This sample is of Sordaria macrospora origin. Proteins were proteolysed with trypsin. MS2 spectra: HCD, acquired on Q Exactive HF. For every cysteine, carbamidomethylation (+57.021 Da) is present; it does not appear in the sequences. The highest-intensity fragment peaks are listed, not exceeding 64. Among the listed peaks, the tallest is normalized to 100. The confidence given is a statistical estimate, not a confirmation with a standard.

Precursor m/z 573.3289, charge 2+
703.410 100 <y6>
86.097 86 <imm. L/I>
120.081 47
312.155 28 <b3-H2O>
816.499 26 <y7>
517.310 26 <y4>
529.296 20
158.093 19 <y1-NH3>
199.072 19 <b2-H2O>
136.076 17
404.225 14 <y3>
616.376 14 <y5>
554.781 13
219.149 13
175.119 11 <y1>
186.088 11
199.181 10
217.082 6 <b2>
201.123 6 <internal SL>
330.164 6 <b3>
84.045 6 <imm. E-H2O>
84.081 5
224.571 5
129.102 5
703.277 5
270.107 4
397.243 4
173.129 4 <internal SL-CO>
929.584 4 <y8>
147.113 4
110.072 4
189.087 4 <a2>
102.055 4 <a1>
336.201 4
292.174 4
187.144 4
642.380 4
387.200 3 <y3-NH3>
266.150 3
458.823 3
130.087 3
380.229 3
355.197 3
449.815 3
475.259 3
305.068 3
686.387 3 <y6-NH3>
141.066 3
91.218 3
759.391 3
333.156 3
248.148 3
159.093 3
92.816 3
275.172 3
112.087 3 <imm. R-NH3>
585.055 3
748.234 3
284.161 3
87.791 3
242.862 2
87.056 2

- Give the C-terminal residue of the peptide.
  Arginine, symbol R.

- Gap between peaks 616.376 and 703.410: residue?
  Peak-to-peak difference 87.034; matches serine (S), residue mass 87.032.

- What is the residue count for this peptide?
  The peptide is 10 residues long.

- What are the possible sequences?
    ESLISVLTQR | secure

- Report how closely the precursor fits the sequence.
  The computed m/z is 573.3299; the error is therefore -1.7 ppm.

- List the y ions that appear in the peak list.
  y1, y3, y4, y5, y6, y7 and y8.

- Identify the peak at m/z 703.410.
  The signal at m/z 703.410 corresponds to y6, namely the last 6 residues (SVLTQR), charge 1+.

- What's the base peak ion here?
  m/z 703.410 is y6: the last 6 residues (SVLTQR), charge 1+.